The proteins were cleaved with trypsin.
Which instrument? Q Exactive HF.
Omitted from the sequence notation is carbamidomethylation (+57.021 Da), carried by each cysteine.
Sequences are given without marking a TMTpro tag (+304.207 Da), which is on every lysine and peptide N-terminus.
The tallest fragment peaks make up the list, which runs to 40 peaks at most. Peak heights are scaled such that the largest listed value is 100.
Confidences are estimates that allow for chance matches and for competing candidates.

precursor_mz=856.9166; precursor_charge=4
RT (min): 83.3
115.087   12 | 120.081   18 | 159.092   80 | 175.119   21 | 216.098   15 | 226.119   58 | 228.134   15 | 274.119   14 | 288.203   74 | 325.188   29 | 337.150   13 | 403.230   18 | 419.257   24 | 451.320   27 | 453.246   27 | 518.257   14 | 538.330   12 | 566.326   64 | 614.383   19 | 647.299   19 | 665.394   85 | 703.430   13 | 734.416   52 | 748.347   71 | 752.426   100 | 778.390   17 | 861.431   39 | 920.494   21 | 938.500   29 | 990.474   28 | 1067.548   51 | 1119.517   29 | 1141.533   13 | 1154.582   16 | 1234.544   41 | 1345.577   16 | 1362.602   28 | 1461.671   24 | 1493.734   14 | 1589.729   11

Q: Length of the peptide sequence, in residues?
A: Number of residues: 26.

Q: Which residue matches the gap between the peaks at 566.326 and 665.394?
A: Peak-to-peak difference 99.068; matches valine (V), residue mass 99.068.

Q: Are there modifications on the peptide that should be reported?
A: None to report.

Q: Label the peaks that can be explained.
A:
imm. F 120.081
imm. W 159.092
y1+ 175.119
internal-SQ 216.098
internal-QP 226.119
internal-QV 228.134
internal-SW 274.119
y2+ 288.203
internal-PQV 325.188
y3+ 403.230
b1+ 419.257
internal-QPQV 453.246
y4+ 518.257
a2+ 538.330
b2+ 566.326
y5+ 647.299
b3+ 665.394
b4-H2O+ 734.416
y6+ 748.347
b4+ 752.426
y7+ 861.431
b5-H2O+ 920.494
b5+ 938.500
y8+ 990.474
b6+ 1067.548
y9+ 1119.517
b7+ 1154.582
y10+ 1234.544
y11-NH3+ 1345.577
y11+ 1362.602
y12+ 1461.671
b10-H2O+ 1493.734
y13+ 1589.729

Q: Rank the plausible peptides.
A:
1. NFVSWESQTQPQVQVQDEEITEDDLR (confidence 99%)